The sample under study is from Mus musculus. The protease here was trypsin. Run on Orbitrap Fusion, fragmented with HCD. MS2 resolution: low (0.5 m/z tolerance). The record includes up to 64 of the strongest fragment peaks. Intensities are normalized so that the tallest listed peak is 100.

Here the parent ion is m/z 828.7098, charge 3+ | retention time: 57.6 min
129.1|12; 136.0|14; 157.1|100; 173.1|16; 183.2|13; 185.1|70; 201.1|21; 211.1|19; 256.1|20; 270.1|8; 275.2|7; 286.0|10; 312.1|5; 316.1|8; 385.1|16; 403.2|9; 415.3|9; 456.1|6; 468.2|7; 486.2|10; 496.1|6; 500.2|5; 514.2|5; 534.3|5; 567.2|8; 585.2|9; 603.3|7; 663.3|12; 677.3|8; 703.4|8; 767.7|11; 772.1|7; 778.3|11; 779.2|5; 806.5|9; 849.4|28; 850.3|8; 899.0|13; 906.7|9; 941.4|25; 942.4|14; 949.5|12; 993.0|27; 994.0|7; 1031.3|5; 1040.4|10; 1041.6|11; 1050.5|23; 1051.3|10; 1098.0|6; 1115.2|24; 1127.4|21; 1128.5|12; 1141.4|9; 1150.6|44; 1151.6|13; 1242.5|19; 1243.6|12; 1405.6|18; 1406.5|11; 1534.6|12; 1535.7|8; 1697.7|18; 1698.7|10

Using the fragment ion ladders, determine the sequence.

The neutral mass calculated from the precursor m/z 828.7098 and charge 3+ is 2483.108 Da.

From the C-terminus, the y series, with water plus one proton (19.018) as its origin:
y2 275.2: +256.2 = a mass that would fit K/Q + K/Q
y3 403.2: +128.0 = K/Q
y4 534.3: +131.1 = M
y5 663.3: +129.0 = E
y6 778.3: +115.0 = D
y7 941.4: +163.1 = Y
y8 1040.4: +99.0 = V
y9 1127.4: +87.0 = S
y11 1405.6: +278.2 = a gap consistent with D + Y, or F + M, or M + M(+15.99)
y12 1534.6: +129.0 = E
y13 1697.7: +163.1 = Y
Subtracting the last y ion from MH+: 786.4 = an open gap

b ions in order from the N-terminus, measured from a proton (1.007):
b2 185.1: +184.1 = a gap consistent with A + L/I, or P + S
b3 256.1: +71.0 = A
b4 385.1: +129.0 = E
b5 500.2: +115.1 = D

Between the cleavages of b 500.2 and y 1697.7, by the precursor mass: 287.2 = a gap consistent with M + R, or T + W

The steps fix [184.1 Da]AED[287.2 Da]YE[278.2 Da]SVYDEM(K/Q)[256.2 Da], where a mass stands for residues that they leave open.

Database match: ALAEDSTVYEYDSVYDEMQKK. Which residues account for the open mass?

AL weighs 184.121, for the gap of 184.1.
STV weighs 287.148, for the gap of 287.2.
YD weighs 278.090, for the gap of 278.2.
KK weighs 256.190, for the gap of 256.2.
Calculated mass 2483.105 Da; observed 2483.108 Da.

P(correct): 99%
Interpreted peaks: {"y2": 275.2, "y3": 403.2, "y4": 534.3, "y5": 663.3, "y6": 778.3, "y7": 941.4, "y8": 1040.4, "y9": 1127.4, "y11": 1405.6, "y11(2+)": 703.4, "y12": 1534.6, "y13": 1697.7, "y13(2+)": 849.4, "y14(2+)": 899.0, "y15(2+)": 949.5, "y16(2+)": 993.0, "y17(2+)": 1050.5, "y18(2+)": 1115.2, "y19(2+)": 1150.6, "b2": 185.1, "b3": 256.1, "b4": 385.1, "b5": 500.2, "b14(2+)": 772.1, "y1-H2O": 129.1, "y19-H2O(2+)": 1141.4, "a2": 157.1, "y12(2+) or y19(3+)": 767.7, "b18(2+) or y17-H2O(2+)": 1041.6, "y10 or b11": 1242.5, "imm Y": 136.0, "y6+i": 779.2, "y7+i": 942.4, "y9+i": 1128.5, "y11+i": 1406.5, "y12+i": 1535.7, "y13+i": 1698.7}